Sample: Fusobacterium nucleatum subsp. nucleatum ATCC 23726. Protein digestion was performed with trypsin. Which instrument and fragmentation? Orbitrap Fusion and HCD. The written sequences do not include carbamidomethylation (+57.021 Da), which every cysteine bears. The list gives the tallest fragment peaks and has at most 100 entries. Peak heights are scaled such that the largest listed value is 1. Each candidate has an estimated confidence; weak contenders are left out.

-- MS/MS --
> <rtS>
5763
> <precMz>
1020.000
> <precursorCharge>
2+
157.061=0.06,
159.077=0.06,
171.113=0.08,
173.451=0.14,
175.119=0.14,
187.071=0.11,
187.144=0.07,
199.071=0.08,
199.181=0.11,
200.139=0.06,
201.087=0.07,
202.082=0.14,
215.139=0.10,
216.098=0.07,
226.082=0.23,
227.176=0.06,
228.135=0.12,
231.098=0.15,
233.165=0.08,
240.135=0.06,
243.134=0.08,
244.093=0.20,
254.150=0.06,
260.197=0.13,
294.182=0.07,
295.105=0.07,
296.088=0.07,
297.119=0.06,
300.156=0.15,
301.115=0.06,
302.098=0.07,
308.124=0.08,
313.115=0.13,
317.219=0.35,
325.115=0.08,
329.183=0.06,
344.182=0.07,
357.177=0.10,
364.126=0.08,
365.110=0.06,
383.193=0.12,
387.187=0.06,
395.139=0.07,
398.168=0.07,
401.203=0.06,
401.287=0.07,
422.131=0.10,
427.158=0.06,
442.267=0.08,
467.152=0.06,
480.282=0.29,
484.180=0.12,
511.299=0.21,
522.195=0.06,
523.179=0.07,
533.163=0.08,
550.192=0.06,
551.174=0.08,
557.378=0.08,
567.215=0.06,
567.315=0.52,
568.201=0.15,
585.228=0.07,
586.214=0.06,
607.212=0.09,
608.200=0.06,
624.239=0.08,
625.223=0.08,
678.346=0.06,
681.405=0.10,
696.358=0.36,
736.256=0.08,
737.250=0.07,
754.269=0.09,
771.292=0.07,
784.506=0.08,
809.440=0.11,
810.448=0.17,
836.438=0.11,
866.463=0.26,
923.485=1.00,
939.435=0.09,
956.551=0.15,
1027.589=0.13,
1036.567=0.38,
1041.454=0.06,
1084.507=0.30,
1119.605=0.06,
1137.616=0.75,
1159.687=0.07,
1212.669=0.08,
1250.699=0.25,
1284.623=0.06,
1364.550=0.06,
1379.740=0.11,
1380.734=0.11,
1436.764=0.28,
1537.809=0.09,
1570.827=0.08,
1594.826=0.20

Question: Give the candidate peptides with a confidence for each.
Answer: ENSNGTGEITLGGIESYGLK
Confidence in the match: 99%

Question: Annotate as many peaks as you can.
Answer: {"y9": 923.485, "y11": 1137.616, "y5": 567.315, "y10": 1036.567, "y6": 696.358, "y3": 317.219, "y4": 480.282, "y14": 1436.764, "y8": 866.463, "y12": 1250.699, "b2-H2O": 226.082, "b2": 244.093, "y16": 1594.826, "int. GEI": 300.156, "int. NS": 202.082, "y2": 260.197, "b3-H2O": 313.115, "b5-H2O": 484.180, "int. LGG": 228.135, "y13 isotope": 1380.734, "int. GE": 187.071, "y7": 809.440, "y13": 1379.740, "int. IT": 215.139, "int. GGIE": 357.177, "y15": 1537.809, "int. LG": 171.113, "int. SYG": 308.124, "int. EI": 243.134, "int. IT-CO": 187.144, "a2": 216.098, "int. EIT": 344.182, "b6-H2O": 585.228, "b8-H2O": 771.292, "b4-H2O": 427.158, "b6-NH3": 586.214, "int. TGEI": 401.203, "y11-H2O": 1119.605, "int. GT": 159.077, "int. TLGG": 329.183, "int. GIES": 387.187, "y6-H2O": 678.346}

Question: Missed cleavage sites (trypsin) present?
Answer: There are none.

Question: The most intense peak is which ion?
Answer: Assignment for m/z 923.485: y9, i.e. the last 9 residues (GGIESYGLK), charge 1+.